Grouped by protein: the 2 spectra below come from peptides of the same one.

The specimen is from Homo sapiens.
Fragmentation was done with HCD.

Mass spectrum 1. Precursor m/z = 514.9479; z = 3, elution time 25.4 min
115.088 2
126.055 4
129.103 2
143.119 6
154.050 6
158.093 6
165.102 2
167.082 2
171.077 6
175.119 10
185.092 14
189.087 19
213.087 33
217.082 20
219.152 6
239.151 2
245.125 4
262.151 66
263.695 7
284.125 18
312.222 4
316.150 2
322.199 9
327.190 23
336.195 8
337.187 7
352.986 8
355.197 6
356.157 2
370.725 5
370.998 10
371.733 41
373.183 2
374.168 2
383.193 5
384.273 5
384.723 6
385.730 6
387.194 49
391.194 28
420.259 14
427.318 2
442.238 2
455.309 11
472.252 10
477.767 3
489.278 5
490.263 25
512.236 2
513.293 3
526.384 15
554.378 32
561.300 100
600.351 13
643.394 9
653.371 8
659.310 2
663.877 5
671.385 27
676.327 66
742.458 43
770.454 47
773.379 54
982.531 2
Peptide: SEVRKAVPDAVESR
Estimated probability: 99%
Assigned peaks: 158.09 = y_1-NH3+; 175.12 = y_1+; 185.09 = internal PD-CO; 189.09 = a_2+; 213.09 = internal PD; 217.08 = b_2+; 245.13 = y_2-NH3+; 262.15 = y_2+; 284.13 = internal PDA; 316.15 = b_3+; 327.19 = b_6-H2O++; 336.20 = b_6++; 373.18 = y_3-H2O+; 374.17 = y_3-NH3+; 383.19 = internal AVPD; 384.27 = internal VRK; 385.73 = b_7++; 387.19 = y_7++; 391.19 = y_3+; 455.31 = internal VRKA; 472.25 = b_4+; 490.26 = y_4+; 512.24 = internal PDAVE; 561.30 = y_5+; 600.35 = b_5+; 643.39 = a_6+; 653.37 = b_6-H2O+; 663.88 = y_12++; 671.39 = b_6+; 676.33 = y_6+; 742.46 = a_7+; 770.45 = b_7+; 773.38 = y_7+; 982.53 = b_9+

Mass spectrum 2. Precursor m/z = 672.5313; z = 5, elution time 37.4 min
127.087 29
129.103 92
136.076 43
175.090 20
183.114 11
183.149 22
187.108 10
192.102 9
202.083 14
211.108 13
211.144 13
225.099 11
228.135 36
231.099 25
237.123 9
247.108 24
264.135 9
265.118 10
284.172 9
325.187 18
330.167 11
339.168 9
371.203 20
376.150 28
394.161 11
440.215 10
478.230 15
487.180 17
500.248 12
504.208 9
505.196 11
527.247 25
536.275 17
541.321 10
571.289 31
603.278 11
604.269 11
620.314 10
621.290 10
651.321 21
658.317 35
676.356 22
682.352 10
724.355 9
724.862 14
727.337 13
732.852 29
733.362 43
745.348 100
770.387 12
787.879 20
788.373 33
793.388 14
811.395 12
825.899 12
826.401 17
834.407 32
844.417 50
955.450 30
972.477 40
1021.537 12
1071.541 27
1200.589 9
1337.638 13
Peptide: AMKPINDNKEPLNSDVQYTEVQVSSAESHK
Estimated probability: 99%
Assigned peaks: 129.10 = y_1-H2O+; 136.08 = immonium Y; 175.09 = a_2+; 183.15 = internal PI-CO; 187.11 = internal VS; 202.08 = internal NS; 211.14 = internal PI; 225.10 = internal SH; 228.14 = internal IN; 231.10 = internal TE; 237.12 = internal YT-CO; 247.11 = internal YT-H2O; 265.12 = internal YT; 284.17 = y_2+; 325.19 = internal PIN; 330.17 = internal TEV; 371.20 = y_3+; 376.15 = internal YTE-H2O; 394.16 = internal YTE; 440.22 = internal PIND; 478.23 = y_9-NH3++; 500.25 = y_4+; 527.25 = internal PLNSD; 536.28 = y_10++; 541.32 = b_5+; 571.29 = y_5+; 651.32 = y_12++; 658.32 = y_6+; 676.36 = b_12++; 682.35 = internal PINDNK; 724.86 = b_13-NH3++; 727.34 = y_7-H2O+; 732.85 = y_13++; 745.35 = y_7+; 770.39 = b_7+; 787.88 = y_14-H2O++; 788.37 = y_14-NH3++; 825.90 = b_15-NH3++; 826.40 = y_8-H2O+; 834.41 = b_15++; 844.42 = y_8+; 955.45 = y_9-NH3+; 972.48 = y_9+; 1071.54 = y_10+; 1200.59 = y_11+

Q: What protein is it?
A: Platelet endothelial cell adhesion molecule (PECAM1, P16284).

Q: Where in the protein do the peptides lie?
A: AMKPINDNKEPLNSDVQYTEVQVSSAESHK (673-702), SEVRKAVPDAVESR (714-727).

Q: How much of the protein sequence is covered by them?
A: 44 of 738 residues, which is 6%.